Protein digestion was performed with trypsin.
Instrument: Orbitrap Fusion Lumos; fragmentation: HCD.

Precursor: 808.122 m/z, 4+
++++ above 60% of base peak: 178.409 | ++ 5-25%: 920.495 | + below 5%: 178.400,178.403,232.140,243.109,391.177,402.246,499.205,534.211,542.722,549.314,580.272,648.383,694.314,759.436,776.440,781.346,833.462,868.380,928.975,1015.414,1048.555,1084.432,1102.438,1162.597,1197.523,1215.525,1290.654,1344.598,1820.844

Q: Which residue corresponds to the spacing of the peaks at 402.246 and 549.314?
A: The peaks are 147.068 apart, matching phenylalanine (F) with residue mass 147.068.

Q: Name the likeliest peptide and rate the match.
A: [+304.2071]-C[+57.0215]DNSSM[+15.9949]SLQM[+15.9949]GYTQGANQSGQVFGLGR - 99%

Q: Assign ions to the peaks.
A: y2 232.14, y4 402.25, y5 549.31, y6 648.38, y7 776.44, y8 833.46, y9 920.50, y10 1048.56, y11 1162.60, y13 1290.65, b2 580.27, b3 694.31, b4 781.35, b5 868.38, b6 1015.41, b7 1102.44, b8 1215.53, b7-18 1084.43, b8-18 1197.52, internal-GAN 243.11

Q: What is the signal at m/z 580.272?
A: m/z 580.272 = b2; the first 2 residues (CD), charge 1+.

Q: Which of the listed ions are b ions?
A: b2, b3, b4, b5, b6, b7 and b8.